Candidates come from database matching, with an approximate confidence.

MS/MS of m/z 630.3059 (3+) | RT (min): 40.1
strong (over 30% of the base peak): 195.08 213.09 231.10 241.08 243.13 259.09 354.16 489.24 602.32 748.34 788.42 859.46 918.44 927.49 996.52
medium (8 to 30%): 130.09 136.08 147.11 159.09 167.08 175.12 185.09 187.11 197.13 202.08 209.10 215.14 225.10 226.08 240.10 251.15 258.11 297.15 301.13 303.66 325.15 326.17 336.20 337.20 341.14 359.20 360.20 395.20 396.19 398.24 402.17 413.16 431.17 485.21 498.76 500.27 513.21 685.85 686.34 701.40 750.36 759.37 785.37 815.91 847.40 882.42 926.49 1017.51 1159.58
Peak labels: 136.08: imm. Y | 175.12: y1 | 209.10: int. HA | 215.14: int. EL-28 | 231.10: a2 | 240.10: int. EQ-18 | 241.08: b2-18 | 243.13: int. EL | 258.11: int. EQ | 259.09: b2 | 301.13: int. YH | 354.16: b3-18 | 360.20: y3 | 395.20: int. HAK[+58.0055] | 402.17: int. TYH | 489.24: y4 | 498.76: y8^2 | 500.27: int. AK[+58.0055]LE | 602.32: y5 | 685.85: y11-18^2 | 686.34: y11-17^2 | 750.36: y12-18^2 | 759.37: y12^2 | 788.42: y6 | 815.91: y13^2 | 859.46: y7 | 996.52: y8 | 1159.58: y9
Candidate: EELEQTYHAK[+58.0055]LENAR
Confidence in the match: 0.75

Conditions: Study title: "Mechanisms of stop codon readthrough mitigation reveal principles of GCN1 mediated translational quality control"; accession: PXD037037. The study covers Caenorhabditis elegans and Homo sapiens. Digestion protease: trypsin. Note that the data were acquired on Q Exactive HF with HCD fragmentation.